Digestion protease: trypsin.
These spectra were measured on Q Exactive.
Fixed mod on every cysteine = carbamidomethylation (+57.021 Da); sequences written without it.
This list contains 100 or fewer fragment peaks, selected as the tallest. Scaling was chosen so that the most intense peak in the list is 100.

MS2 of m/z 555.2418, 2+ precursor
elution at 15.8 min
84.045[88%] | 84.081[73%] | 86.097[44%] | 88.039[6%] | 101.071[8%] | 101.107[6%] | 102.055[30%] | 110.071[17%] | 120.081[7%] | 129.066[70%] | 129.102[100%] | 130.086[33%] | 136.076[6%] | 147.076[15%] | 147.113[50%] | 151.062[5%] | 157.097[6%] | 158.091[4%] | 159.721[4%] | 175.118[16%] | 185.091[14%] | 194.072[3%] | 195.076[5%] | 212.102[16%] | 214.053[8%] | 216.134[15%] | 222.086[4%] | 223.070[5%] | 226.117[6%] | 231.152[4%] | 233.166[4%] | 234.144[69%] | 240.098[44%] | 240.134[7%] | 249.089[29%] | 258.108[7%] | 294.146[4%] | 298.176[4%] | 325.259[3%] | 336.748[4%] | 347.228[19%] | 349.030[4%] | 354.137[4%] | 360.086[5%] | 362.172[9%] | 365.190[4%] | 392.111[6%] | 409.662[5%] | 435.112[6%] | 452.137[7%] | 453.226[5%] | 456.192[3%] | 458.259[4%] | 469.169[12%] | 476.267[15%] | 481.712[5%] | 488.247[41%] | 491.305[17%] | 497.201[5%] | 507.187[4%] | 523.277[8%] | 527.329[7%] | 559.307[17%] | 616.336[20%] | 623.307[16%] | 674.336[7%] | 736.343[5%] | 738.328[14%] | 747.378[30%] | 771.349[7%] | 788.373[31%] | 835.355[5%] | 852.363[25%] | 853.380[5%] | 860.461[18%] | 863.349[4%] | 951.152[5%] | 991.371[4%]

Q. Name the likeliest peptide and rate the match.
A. {"EQNDM[+15.9949]ELSK": 0.99}

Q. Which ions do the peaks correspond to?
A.
- 84.045: imm. E-H2O
- 84.081: imm. K-NH3
- 86.097: imm. L/I
- 88.039: imm. D
- 101.071: imm. Q
- 101.107: imm. K
- 102.055: a1
- 129.102: y1-H2O
- 130.086: y1-NH3
- 147.113: y1
- 216.134: y2-H2O
- 234.144: y2
- 240.098: b2-H2O
- 258.108: b2
- 347.228: y3
- 354.137: b3-H2O
- 392.111: int DM[+15.9949]E
- 458.259: y4-H2O
- 469.169: b4-H2O
- 476.267: y4
- 481.712: y8-H2O²⁺
- 559.307: y5-CH4SO
- 623.307: y5
- 674.336: y6-CH4SO
- 738.328: y6
- 788.373: y7-CH4SO
- 835.355: y7-NH3
- 852.363: y7

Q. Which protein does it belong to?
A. Major vault protein (MEDL_1285, A0A8S3PSE1), residues 766 to 774.

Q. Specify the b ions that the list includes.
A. b2.

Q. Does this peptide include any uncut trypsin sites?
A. There are none.

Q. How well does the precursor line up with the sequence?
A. Error -1.4 ppm vs. calculated m/z 555.2426.